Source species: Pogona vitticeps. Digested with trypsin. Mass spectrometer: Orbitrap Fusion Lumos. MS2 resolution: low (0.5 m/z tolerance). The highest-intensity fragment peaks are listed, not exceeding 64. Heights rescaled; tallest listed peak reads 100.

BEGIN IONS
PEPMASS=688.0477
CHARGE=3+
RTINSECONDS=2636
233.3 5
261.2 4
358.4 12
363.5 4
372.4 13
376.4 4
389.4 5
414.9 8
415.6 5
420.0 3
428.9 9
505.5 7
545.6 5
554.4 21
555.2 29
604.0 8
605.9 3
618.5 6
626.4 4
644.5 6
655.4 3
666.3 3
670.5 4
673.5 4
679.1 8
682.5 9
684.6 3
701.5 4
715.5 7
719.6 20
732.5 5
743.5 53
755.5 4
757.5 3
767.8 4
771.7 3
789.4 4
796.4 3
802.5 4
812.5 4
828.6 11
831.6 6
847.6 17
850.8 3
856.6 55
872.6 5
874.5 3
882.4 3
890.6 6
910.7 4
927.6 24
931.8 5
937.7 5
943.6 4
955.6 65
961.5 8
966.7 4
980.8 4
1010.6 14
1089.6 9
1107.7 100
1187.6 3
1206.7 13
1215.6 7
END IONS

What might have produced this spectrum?
TSGARGNVIVPYKTIEGTAK
Probability: 99%

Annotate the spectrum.
y10	1107.7
b10	955.6
b9	856.6
b8	743.5
a10	927.6
y10^2	554.4
y7	719.6
y8	847.6
y9	1010.6
y11	1206.7
b8^2	372.4
a9	828.6
parent-H2O^3	682.5
y10-H2O	1089.6
b9^2	428.9
y11^2	604.0
b12	1215.6
y5	505.5
y6	618.5
b7	644.5
b17^2	872.6
b7-H2O	626.4
y4	376.4

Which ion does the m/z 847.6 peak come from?
m/z 847.6: y8, the last 8 residues (KTIEGTAK), charge 1+.